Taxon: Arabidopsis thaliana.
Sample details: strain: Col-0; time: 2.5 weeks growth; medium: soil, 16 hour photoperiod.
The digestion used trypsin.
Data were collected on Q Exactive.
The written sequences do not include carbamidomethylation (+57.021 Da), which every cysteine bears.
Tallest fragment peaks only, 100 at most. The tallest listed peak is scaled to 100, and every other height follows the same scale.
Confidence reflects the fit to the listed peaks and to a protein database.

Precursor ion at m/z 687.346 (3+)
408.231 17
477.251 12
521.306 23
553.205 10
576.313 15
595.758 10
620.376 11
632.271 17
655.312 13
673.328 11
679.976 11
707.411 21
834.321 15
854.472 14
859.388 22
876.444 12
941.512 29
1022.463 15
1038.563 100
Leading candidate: FSDPGQLNYPSFSVLFGGK
Confidence: 99%
Molecular formula: C97H138N22O28 | Theoretical neutral mass: 2059.0051 Da | Intensity explained: 74% | Backbone bonds with an ion: 9 of 18 | Precursor neutral mass: 2059.016 Da
Ions assigned: 1038.563: y10, 941.512: y9, 521.306: y5, 859.388: b8, 707.411: y7, 632.271: b6, 408.231: y4, 1022.463: b9, 854.472: y8, 620.376: y6, 673.328: int. PGQLNY